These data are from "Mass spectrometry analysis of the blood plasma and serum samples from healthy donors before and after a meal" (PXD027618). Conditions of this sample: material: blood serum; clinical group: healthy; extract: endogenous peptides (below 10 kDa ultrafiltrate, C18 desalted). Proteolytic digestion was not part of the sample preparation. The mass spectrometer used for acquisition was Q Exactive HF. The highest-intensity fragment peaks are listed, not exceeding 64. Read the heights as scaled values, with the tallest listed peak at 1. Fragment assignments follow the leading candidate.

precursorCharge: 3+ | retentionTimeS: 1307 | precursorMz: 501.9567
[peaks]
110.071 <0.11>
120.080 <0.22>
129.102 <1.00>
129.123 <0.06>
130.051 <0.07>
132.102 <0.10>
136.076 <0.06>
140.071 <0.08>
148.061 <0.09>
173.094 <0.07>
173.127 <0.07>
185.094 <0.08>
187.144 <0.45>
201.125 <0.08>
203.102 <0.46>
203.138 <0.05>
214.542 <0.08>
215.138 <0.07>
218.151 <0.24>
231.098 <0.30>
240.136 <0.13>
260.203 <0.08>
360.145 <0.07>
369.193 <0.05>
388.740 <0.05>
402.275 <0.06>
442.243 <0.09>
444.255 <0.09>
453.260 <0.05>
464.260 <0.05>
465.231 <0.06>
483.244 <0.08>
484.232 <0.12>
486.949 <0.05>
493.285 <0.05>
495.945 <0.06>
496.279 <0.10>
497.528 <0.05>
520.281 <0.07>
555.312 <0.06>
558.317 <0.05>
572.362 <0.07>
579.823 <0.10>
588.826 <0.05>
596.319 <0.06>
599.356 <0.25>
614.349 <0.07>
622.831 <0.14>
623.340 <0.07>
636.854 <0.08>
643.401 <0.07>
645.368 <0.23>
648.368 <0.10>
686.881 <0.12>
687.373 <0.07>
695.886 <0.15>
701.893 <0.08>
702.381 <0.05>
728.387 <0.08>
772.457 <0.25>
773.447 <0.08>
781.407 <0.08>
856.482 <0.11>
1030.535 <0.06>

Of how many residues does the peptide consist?
It contains 12 residues.

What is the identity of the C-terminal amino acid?
Leucine or isoleucine (L/I)

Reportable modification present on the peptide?
The answer is no.

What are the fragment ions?
132.10 -> y1 +L, 520.28 -> y4 +MEK, 648.37 -> y5 +K, 388.74 -> y6²⁺ +K, 453.26 -> y7²⁺ +E, 588.83 -> y9²⁺ +RD, 645.37 -> y10²⁺ +L, 215.14 -> b2 +TL, 599.36 -> b5 +LRD, 728.39 -> b6 +E, 856.48 -> b7 +K, 558.32 -> b9²⁺ +KM, 622.83 -> b10²⁺ +E, 686.88 -> b11²⁺ +K, 444.26 -> y7-H2O²⁺, 579.82 -> y9-H2O²⁺, 636.85 -> y10-NH3²⁺, 187.14 -> a2, 495.95 -> p-H2O³⁺, 496.28 -> p-NH3³⁺

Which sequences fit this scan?
TLLRDEKKMEKL
Match probability: 99%

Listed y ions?
y1, y4, y5, y6, y7, y9 and y10.